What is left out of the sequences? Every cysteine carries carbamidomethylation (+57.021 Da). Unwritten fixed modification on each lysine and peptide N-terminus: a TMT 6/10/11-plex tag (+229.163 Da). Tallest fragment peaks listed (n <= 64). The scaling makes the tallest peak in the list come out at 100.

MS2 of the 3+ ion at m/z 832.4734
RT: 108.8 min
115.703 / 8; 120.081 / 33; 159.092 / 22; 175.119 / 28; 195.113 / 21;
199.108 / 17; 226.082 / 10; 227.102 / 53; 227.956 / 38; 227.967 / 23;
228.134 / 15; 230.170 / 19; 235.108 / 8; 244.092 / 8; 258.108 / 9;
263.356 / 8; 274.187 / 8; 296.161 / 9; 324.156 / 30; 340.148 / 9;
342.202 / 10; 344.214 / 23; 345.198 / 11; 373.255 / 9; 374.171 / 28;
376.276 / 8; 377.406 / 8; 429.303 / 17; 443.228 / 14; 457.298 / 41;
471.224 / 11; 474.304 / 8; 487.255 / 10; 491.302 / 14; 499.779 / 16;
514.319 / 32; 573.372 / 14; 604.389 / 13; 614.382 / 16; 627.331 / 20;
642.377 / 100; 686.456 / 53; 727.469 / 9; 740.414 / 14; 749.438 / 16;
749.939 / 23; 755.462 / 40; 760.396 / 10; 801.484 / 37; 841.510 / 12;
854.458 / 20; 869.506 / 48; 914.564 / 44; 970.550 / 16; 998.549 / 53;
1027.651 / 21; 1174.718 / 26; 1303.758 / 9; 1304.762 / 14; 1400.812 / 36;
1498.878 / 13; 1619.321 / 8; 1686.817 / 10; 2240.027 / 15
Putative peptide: NIGQLNEPPEFILDLVTVVR (prob. 99%)
Modifications: only the fixed ones
Elemental formula: C111[13C]4H188N27[15N]O33
Calculated monoisotopic mass: 2494.3998 Da
Matched intensity: 75%
Bonds covered: 19 of 19
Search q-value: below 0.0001
Organism: Drosophila melanogaster
Measured neutral mass: 2494.398 Da
Order taken from the database: none
Marked peaks: 175.119 = y1 | 274.187 = y2 | 373.255 = y3 | 474.304 = y4 | 573.372 = y5 | 686.456 = y6 | 801.484 = y7 | 914.564 = y8 | 1027.651 = y9 | 1174.718 = y10 | 1303.758 = y11 | 1400.812 = y12 | 749.438 = y13²⁺ | 344.214 = b1 | 457.298 = b2 | 514.319 = b3 | 642.377 = b4 | 755.462 = b5 | 869.506 = b6 | 998.549 = b7 | 429.303 = a2 | 614.382 = a4 | 727.469 = a5 | 841.510 = a6 | 970.550 = a7 | 195.113 = internal PP | 199.108 = internal EP-CO | 226.082 = internal NE-H2O | 227.102 = internal EP | 228.134 = internal LN | 244.092 = internal NE | 324.156 = internal EPP | 342.202 = internal ILD | 374.171 = internal PEF | 471.224 = internal PPEF | 487.255 = internal PEFI | 120.081 = immonium F | 230.170 = whole tag | 749.939 = y13²⁺ M+1

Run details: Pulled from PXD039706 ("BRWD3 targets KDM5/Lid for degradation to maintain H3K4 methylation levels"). Sampled organism(s): Drosophila melanogaster. The sample: material: embryos; time: 18-24 h after egg laying; extract: anti-HA immunoprecipitation; mixed conditions: BRWD3-HA IP and Oregon-R control IP, 3 replicates each. The proteins were cleaved with trypsin. Instrument used: Orbitrap Fusion. Fragmentation used: HCD.